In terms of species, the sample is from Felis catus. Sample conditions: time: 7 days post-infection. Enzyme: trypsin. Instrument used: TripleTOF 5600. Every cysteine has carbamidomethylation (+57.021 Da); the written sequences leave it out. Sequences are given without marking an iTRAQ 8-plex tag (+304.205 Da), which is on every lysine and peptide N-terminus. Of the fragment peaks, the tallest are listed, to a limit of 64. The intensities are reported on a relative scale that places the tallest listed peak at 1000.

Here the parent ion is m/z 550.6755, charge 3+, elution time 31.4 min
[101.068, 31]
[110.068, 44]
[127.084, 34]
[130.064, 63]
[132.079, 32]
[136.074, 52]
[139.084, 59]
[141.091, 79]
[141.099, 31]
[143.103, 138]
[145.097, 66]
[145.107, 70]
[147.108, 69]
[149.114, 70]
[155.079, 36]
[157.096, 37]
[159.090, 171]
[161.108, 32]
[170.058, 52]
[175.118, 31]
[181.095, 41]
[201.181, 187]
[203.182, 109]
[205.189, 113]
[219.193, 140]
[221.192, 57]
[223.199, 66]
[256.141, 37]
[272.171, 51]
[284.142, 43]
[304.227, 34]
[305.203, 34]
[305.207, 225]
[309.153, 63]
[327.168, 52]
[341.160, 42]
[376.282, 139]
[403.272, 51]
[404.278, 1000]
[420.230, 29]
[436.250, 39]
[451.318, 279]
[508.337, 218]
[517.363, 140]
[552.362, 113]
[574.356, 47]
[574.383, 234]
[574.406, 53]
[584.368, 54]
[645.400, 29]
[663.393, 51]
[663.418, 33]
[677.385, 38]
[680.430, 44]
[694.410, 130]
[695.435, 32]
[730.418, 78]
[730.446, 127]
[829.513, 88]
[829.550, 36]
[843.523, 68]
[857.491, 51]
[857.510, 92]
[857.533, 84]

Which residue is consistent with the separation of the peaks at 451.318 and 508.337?
The observed gap, 57.019, agrees with the residue mass of glycine (G), 57.021.

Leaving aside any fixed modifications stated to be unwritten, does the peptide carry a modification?
No, nothing to report.

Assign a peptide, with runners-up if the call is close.
VPTQIIWGK
Certainty: firm

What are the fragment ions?
imm. W = 159.090; int. PTQ-H2O = 309.153; int. PTQ = 327.168; a1 = 376.282; b1 = 404.278; y1 = 451.318; y2 = 508.337; a3 = 574.383; b3-H2O = 584.368; y3-NH3 = 677.385; y3 = 694.410; b4 = 730.446; b5 = 843.523

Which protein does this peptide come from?
acylglycerol lipase (ABHD6, A0ABI7YKS2), residues 268 to 276.

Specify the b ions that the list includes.
b1, b4 and b5.

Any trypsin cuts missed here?
No missed cleavages.